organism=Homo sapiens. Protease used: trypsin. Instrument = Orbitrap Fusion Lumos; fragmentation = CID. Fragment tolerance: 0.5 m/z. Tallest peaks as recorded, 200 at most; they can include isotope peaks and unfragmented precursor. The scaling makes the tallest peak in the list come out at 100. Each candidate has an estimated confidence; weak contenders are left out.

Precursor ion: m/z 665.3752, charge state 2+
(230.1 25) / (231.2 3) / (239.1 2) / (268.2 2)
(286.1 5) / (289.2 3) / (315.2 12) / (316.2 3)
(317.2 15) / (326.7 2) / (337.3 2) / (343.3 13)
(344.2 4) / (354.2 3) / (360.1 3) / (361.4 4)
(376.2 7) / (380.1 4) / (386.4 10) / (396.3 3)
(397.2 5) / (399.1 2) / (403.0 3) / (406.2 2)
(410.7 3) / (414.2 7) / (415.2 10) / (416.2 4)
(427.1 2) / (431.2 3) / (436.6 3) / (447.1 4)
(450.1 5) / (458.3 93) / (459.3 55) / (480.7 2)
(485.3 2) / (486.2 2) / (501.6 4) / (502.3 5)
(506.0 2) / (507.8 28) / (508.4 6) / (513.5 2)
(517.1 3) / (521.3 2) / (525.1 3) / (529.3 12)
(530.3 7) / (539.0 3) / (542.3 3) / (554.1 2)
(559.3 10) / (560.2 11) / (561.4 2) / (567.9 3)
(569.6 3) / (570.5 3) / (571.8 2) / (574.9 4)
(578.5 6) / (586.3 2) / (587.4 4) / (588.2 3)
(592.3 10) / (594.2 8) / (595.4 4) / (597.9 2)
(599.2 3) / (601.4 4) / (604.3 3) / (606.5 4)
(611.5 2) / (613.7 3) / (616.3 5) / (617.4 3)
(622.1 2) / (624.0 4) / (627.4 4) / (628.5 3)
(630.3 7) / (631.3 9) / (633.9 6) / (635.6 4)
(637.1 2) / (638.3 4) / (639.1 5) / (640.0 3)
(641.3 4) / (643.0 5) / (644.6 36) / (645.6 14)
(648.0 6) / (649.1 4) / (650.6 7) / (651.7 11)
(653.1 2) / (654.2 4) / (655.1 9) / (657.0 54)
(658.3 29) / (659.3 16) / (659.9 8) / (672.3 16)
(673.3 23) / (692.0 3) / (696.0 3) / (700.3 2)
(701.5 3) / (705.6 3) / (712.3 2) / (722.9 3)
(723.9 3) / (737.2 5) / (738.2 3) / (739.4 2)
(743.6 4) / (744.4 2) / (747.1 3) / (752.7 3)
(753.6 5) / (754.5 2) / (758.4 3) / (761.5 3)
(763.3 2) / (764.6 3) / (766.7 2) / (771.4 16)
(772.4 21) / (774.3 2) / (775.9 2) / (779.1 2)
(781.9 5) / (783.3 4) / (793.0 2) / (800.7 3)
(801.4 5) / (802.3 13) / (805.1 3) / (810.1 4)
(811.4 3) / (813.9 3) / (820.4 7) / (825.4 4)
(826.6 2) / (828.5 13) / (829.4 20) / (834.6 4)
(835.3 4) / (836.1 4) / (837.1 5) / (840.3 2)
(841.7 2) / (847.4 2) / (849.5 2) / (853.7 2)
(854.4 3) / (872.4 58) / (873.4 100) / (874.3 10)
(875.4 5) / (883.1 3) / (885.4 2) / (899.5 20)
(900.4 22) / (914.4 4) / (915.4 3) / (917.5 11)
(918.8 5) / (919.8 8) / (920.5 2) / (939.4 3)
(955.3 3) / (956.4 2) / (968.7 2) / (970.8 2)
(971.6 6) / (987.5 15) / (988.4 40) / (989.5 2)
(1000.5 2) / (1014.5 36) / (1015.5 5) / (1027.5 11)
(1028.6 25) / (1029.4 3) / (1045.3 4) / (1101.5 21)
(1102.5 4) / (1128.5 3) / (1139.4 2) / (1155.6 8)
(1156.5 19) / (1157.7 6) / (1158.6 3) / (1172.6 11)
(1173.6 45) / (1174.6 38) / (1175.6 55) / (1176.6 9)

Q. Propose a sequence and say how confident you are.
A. [+229.1629]-LDAELGAQQR
P(correct): 99%
Not ruled out: none found

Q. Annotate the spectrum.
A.
315.2 → a1+
343.3 → b1+
431.2 → y3+
458.3 → b2+
502.3 → y4+
529.3 → b3+
559.3 → y5+
658.3 → b4+
659.3 → b4+ M+1
672.3 → y6+
771.4 → b5+
783.3 → y7-H2O+
801.4 → y7+
828.5 → b6+
854.4 → y8-H2O+
872.4 → y8+
899.5 → b7+
987.5 → y9+
1027.5 → b8+
1155.6 → b9+

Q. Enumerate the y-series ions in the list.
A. y3, y4, y5, y6, y7, y8 and y9.

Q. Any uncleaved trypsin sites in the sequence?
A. The peptide contains none.